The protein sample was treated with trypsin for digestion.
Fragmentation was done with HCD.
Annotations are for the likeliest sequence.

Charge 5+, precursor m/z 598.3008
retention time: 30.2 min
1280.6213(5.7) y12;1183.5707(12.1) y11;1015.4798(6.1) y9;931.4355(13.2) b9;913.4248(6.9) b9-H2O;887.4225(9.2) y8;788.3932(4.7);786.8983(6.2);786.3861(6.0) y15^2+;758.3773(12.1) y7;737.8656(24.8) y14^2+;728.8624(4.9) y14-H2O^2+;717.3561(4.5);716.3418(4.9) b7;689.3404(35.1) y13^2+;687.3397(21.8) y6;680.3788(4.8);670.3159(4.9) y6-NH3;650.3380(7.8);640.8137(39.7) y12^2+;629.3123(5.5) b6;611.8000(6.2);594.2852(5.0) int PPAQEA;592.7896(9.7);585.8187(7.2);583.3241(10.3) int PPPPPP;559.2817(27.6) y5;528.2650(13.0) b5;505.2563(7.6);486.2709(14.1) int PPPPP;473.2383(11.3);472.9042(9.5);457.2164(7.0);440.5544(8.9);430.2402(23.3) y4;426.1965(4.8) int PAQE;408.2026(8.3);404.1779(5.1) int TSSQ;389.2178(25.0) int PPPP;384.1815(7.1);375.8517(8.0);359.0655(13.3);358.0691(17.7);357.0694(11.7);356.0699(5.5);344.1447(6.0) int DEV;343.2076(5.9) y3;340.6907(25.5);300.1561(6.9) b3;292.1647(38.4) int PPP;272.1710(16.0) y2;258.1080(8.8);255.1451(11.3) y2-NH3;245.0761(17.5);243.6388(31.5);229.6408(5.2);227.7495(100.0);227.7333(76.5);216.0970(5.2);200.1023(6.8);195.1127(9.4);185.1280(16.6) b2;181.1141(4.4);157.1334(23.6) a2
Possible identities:
* ALDEVTSSQPPPPPPPPPPAQEAQESAPR [0.99]
Calculated monoisotopic mass: 2986.4672 Da | Precursor error: +0.1 ppm | Cleavages seen: 19 of 28 | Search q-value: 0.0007 | Observed mass: 2986.468 Da